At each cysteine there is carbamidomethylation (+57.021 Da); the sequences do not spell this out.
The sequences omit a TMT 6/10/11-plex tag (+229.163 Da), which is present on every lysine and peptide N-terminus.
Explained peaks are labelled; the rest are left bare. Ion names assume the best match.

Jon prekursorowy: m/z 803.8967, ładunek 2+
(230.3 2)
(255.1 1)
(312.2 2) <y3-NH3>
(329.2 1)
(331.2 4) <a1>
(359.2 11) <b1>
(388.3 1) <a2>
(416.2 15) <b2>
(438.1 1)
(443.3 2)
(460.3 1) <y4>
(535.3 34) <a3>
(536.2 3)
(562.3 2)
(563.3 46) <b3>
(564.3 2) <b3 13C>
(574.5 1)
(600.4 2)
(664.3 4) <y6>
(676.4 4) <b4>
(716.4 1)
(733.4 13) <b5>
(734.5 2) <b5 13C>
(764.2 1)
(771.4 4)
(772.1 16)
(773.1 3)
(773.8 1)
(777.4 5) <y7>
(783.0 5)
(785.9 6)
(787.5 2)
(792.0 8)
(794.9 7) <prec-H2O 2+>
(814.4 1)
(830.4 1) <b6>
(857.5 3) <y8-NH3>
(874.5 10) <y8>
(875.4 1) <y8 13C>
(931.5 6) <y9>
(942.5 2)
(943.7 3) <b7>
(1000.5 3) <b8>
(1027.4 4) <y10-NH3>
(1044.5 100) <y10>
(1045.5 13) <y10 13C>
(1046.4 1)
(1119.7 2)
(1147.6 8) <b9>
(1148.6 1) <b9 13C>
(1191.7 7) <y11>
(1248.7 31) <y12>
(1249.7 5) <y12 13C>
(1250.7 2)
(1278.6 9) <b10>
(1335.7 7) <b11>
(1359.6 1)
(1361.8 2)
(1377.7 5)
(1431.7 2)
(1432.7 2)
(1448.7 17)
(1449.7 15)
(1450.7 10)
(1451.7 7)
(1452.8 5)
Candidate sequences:
1. EGFP[Oxidation]GPP[Oxidation]GFMGPR (90%)
Formula: C70[13C]4H108N17[15N]O20S
Calculated monoisotopic mass: 1605.7813 Da
Mass error: -1.5 ppm
Cleavages seen: 11 of 12
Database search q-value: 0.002
Source protein: Collagen alpha-2(IV) chain (Col4a2, P08122)
Stretches of unproven order: P12-R13

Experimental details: Sample origin: Mus musculus. Digestion of the proteins employed trypsin. Recorded with CID fragmentation (instrument: Orbitrap Fusion Lumos). Fragment tolerance: 0.5 m/z.